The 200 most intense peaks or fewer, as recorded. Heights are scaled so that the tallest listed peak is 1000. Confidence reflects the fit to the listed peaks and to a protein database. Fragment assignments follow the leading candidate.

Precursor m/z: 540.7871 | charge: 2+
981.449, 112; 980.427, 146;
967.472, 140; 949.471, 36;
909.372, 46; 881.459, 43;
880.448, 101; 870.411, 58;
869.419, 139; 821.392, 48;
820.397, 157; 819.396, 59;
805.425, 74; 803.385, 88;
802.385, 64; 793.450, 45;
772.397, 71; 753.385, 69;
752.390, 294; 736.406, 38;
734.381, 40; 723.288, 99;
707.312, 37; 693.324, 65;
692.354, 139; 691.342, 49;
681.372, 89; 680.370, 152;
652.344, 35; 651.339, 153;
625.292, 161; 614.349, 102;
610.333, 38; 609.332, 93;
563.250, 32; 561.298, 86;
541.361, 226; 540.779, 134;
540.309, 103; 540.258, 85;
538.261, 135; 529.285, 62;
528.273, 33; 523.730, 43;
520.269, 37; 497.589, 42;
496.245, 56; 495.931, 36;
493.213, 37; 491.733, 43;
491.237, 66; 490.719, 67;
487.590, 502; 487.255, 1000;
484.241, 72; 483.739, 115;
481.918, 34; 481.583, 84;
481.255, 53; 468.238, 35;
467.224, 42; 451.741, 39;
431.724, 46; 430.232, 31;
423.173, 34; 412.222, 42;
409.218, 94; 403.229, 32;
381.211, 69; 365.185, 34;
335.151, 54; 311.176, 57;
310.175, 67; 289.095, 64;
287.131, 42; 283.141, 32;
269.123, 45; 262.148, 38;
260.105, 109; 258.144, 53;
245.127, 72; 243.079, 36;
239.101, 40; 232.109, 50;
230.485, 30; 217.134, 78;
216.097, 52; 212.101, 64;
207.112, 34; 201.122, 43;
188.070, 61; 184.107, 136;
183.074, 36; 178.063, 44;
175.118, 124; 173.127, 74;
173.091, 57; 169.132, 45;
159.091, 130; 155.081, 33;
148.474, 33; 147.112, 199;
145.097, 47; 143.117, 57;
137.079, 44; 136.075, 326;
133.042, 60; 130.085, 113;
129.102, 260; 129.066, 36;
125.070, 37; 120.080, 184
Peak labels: y1 +R = 175.118, y2 +S = 262.148, y3 +F = 409.218, y4 +E = 538.261, y5 +I = 651.339, y6 +T = 752.390, y7 +Q = 880.448, y8 +S = 967.472, b2 +LS = 201.122, b4 +QT = 430.232, y2-NH3 = 245.127, y6-H2O = 734.381, y7-H2O^2 = 431.724, y8-H2O = 949.471, b4-H2O = 412.222, b7-NH3 = 802.385, a2 = 173.127, immonium F = 120.080, y5 M+1 = 652.344, y7 M+1 = 881.459
First choice: LSQTIEFSR, probability 99%
Modified residues: none | Monoisotopic mass: 1079.5611 Da | Matched intensity: 18% | Bond coverage: 8 of 8 | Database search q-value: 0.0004 | Protein: B-box type zinc finger protein ncl-1 (ncl-1, P34611) | Residues: 358-366 | Species: Caenorhabditis elegans

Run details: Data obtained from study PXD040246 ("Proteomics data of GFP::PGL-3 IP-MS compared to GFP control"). Sample: Caenorhabditis elegans. Experimental condition: material: embryos; treatment: heat stress (26 °C); extract: GFP-Trap immunoprecipitation. Enzymatic digestion was performed using trypsin. Which instrument and fragmentation? Orbitrap Exploris 480 and HCD.